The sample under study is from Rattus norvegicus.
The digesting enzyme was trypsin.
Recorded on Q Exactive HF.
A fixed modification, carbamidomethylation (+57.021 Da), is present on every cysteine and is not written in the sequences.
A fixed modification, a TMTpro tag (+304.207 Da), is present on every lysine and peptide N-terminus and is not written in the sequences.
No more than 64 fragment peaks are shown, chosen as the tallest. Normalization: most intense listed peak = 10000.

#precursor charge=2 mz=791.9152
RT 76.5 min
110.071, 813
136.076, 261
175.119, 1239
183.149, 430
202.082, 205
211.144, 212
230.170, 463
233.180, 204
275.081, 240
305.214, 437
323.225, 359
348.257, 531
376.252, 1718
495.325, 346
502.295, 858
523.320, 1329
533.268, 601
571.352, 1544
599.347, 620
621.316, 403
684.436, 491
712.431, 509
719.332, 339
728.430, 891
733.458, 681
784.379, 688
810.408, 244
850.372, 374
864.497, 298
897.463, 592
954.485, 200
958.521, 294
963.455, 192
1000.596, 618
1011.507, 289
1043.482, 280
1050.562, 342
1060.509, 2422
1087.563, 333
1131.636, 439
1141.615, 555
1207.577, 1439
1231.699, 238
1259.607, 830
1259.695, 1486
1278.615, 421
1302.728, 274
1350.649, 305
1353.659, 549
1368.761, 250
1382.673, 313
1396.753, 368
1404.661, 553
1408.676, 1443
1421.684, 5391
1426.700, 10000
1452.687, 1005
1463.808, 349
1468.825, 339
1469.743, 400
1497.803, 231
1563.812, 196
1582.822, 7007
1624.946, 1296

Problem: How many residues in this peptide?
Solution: 11 residues long.

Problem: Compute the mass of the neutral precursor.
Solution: 1581.816 Da; that is (m/z − 1.00728) times 2.

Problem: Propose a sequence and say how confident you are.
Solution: AFPLMGETQER (prob. 0.99)

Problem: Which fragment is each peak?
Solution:
ion	m/z
precursor	1582.822
y9	1060.509
b1	376.252
y10	1207.577
b2	523.320
y1	175.119
b4	733.458
y4	533.268
a1	348.257
tag ion	305.214
y7	850.372
a2	495.325
b7	1050.562
y6	719.332
b5	864.497
y9-NH3	1043.482
y8	963.455

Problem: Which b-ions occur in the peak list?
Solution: b1, b2, b4, b5 and b7.

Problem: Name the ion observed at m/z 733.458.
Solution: It is b4 at m/z 733.458: the first 4 residues (AFPL), charge 1+.

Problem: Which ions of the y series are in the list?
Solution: y1, y4, y6, y7, y8, y9 and y10.

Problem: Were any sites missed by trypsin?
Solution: None were missed.